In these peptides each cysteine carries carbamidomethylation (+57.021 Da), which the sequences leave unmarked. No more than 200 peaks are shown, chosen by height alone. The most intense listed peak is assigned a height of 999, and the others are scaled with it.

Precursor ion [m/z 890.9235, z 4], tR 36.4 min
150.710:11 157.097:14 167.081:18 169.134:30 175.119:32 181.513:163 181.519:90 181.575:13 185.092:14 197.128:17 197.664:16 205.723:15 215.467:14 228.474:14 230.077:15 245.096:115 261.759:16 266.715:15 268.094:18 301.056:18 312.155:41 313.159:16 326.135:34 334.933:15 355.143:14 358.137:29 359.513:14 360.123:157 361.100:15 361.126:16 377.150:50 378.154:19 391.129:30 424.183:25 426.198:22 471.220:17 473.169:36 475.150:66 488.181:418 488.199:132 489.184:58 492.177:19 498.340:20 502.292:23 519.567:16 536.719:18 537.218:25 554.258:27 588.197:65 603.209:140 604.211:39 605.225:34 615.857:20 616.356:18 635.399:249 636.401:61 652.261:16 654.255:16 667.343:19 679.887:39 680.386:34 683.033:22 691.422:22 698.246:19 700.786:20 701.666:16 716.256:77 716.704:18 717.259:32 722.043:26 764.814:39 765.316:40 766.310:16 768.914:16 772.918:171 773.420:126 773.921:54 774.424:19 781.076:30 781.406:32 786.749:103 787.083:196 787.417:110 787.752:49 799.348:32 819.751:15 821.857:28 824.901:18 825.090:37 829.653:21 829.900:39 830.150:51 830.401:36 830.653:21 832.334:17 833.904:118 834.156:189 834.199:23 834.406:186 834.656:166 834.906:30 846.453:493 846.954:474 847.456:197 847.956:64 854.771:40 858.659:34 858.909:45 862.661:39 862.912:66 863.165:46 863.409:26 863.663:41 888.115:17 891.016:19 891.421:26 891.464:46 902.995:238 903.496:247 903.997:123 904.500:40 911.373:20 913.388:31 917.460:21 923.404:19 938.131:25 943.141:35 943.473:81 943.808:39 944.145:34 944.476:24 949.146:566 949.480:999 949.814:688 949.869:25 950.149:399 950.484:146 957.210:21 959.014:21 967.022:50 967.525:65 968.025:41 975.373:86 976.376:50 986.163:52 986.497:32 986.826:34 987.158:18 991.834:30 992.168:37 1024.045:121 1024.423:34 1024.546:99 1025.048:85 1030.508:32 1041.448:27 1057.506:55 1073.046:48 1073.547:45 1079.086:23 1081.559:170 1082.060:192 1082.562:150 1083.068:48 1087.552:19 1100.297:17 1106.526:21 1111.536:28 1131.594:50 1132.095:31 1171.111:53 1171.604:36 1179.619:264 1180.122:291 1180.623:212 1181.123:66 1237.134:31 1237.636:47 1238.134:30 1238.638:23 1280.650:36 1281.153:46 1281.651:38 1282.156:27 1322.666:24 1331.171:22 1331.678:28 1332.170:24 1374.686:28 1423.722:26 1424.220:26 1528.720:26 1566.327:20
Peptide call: [Acetyl]-ADPM[Oxidation]DQPSTSDPVDNQIFGEQGGLRPDHPLLR, probability 99%
PTMs: acetylation on the N-terminus and oxidation on M4
Formula: C151H234N44O54S
Matched intensity: 79%
Cleavages seen: 23 of 31
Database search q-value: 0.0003
Observed mass: 3559.665 Da
Fragment ions: [(949.480, "y26+++ iso1"), (949.814, "y26+++ iso2"), (949.146, "y26+++"), (846.453, "y15++"), (846.954, "y15++ iso1"), (488.181, "int. PM[Oxidation]DQ"), (950.149, "y26+++ iso3"), (1180.122, "y21++ iso1"), (1179.619, "y21++"), (635.399, "y5"), (903.496, "y16++ iso1"), (902.995, "y16++"), (1180.623, "y21++ iso2"), (847.456, "y15++ iso2"), (787.083, "y21+++ iso1"), (1082.060, "y19++ iso1"), (834.156, "y30++++ iso1"), (834.406, "y30++++ iso2"), (772.918, "y14++"), (1081.559, "y19++"), (834.656, "y30++++ iso3"), (360.123, "int. DPM[Oxidation]"), (1082.562, "y19++ iso2"), (488.199, "int. PSTSD"), (773.420, "y14++ iso1"), (903.997, "y16++ iso2"), (1024.045, "y18++"), (833.904, "y30++++"), (245.096, "int. PM[Oxidation]"), (787.417, "y21+++ iso2"), (786.749, "y21+++"), (1024.546, "y18++ iso1"), (1025.048, "y18++ iso2"), (716.256, "b6"), (475.150, "int. DPM[Oxidation]D"), (1181.123, "y21++ iso3"), (862.912, "y31++++ iso1"), (967.525, "y17++ iso1"), (588.197, "b5"), (847.956, "y15++ iso3"), (636.401, "y5 iso1"), (489.184, "int. PM[Oxidation]DQ iso1"), (773.921, "y14++ iso2"), (1171.111, "y21-NH3++"), (967.022, "y17++"), (787.752, "y21+++ iso3"), (1083.068, "y19++ iso3"), (1073.046, "y19-NH3++"), (1237.636, "y22++ iso1"), (1281.153, "y23++ iso1"), (863.165, "y31++++ iso2"), (1073.547, "y19-NH3++ iso1"), (968.025, "y17++ iso2"), (312.155, "int. DPV"), (904.500, "y16++ iso3"), (862.661, "y31++++"), (679.887, "y12++"), (1281.651, "y23++ iso2"), (825.090, "y22+++"), (992.168, "y27+++ iso1"), (1171.604, "y21-NH3++ iso1"), (473.169, "b4"), (1280.650, "y23++"), (680.386, "y12++ iso1"), (326.135, "b3"), (1024.423, "b10-CH4SO"), (175.119, "y1"), (717.259, "b6 iso1"), (1237.134, "y22++"), (169.134, "int. PV-CO"), (991.834, "y27+++"), (1238.134, "y22++ iso2"), (391.129, "int. M[Oxidation]DQ"), (358.137, "int. DNQ"), (1111.536, "y30+++"), (1331.678, "y24++ iso1"), (1374.686, "y25++"), (554.258, "int. PVDNQ"), (1282.156, "y23++ iso3"), (863.409, "y31++++ iso3"), (1322.666, "y24-NH3++"), (1332.170, "y24++ iso2"), (502.292, "y8++"), (1238.638, "y22++ iso3"), (1331.171, "y24++"), (426.198, "int. PVDN"), (683.033, "y18+++"), (615.857, "y11++"), (498.340, "y4"), (774.424, "y14++ iso3"), (698.246, "b6-H2O"), (667.343, "int. PVDNQI"), (167.081, "int. PS-H2O"), (616.356, "y11++ iso1"), (197.128, "int. PV"), (471.220, "int. DNQI"), (361.126, "int. DPM[Oxidation] iso1"), (313.159, "int. DPV iso1"), (652.261, "b6-CH4SO"), (230.077, "int. DN"), (185.092, "int. PS"), (157.097, "int. PS-CO")]

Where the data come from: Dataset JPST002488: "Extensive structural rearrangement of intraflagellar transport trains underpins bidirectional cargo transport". The analysed material came from Chlamydomonas reinhardtii. Conditions of this sample: strain: CC-4422 (dhc1b-3, mt+); genotype: dhc1b-3 temperature-sensitive dynein-2 heavy chain mutant; material: cilia; treatment: 34 °C for 10 hours, in situ DSSO cross-linking; medium: Tris-acetate-phosphate (TAP); extract: DSSO cross-linked peptides, size exclusion chromatography fraction; fraction: SEC B2. Protein cleavage by trypsin. The measurements were made on Orbitrap Eclipse.